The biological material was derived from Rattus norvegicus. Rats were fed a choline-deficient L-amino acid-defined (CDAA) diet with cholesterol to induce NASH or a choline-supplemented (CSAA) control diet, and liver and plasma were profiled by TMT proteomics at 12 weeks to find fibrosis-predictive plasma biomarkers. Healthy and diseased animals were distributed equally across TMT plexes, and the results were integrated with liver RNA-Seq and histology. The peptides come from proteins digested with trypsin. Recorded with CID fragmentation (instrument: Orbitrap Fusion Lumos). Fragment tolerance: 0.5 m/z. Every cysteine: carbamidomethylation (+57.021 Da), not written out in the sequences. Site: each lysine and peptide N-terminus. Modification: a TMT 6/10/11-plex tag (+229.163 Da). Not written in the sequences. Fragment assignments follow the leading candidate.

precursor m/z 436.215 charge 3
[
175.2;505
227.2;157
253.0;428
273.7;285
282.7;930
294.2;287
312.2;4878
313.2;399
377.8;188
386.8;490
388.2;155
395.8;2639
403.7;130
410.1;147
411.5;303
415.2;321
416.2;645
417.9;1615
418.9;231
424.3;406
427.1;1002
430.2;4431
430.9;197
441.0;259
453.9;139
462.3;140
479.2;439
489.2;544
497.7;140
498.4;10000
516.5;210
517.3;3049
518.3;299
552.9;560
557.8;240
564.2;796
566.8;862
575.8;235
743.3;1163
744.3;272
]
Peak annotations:
y1	175.2
y2	312.2
y3	427.1
y4	564.2
y4²⁺	282.7
y6²⁺	395.8
b2	388.2
b3	517.3
b5	743.3
b7²⁺	498.4
b8²⁺	566.8
y2-H2O	294.2
y4-H2O²⁺	273.7
b8-H2O²⁺	557.8
p-H2O³⁺	430.2
b3 isotope	518.3
b5 isotope	744.3
Assignment: ASEPEHDHR [99%]
Protein: Cytochrome c-1 (Cyc1, D3ZFQ8) | Position in protein: 278-286 | Observed mass: 1305.623 Da